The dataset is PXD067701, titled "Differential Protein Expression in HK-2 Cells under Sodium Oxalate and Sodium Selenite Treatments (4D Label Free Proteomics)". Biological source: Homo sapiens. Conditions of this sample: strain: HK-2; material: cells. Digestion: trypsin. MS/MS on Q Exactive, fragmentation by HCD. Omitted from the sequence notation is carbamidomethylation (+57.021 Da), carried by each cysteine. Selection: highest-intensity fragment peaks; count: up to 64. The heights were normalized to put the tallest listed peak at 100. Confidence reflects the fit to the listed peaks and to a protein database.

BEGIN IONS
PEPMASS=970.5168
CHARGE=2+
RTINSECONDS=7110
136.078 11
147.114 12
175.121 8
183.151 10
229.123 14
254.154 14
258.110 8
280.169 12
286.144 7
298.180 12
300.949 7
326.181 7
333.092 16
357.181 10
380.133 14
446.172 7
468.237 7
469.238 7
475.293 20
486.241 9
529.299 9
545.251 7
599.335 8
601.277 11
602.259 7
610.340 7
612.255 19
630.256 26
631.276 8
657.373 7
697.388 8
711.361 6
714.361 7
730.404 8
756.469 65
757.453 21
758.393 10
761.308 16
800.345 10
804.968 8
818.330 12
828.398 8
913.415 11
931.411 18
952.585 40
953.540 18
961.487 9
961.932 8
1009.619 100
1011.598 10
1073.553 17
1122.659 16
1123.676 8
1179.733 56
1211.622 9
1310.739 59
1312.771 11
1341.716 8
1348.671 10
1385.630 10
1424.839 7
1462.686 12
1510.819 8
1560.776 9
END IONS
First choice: GCDPSIMGIGPVPAISGALK (90%)
Mods: only the fixed ones | Formula: C84H142N22O26S2 | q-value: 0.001 | Protein: 3-ketoacyl-CoA thiolase, mitochondrial (ACAA2, P42765) | Taxon: Homo sapiens | Observed mass: 1939.019 Da | Specificity: one end was not made by the enzyme | Order not shown by the fragments: G1-D3, P4-I6, P11-V12, P13-I15, S16-L19
Assigned peaks: y1 (147.114); internal-GPV (254.154); internal-PSI-H2O (280.169); internal-PSI (298.180); b3 (333.092); y5 (475.293); internal-PSIMG (486.241); b6-H2O (612.255); b6 (630.256); y8 (756.469); b7 (761.308); b8 (818.330); b9-H2O (913.415); b9 (931.411); y10 (952.585); prec-H2O^2+ (961.487); y11 (1009.619); y13 (1179.733); y14 (1310.739)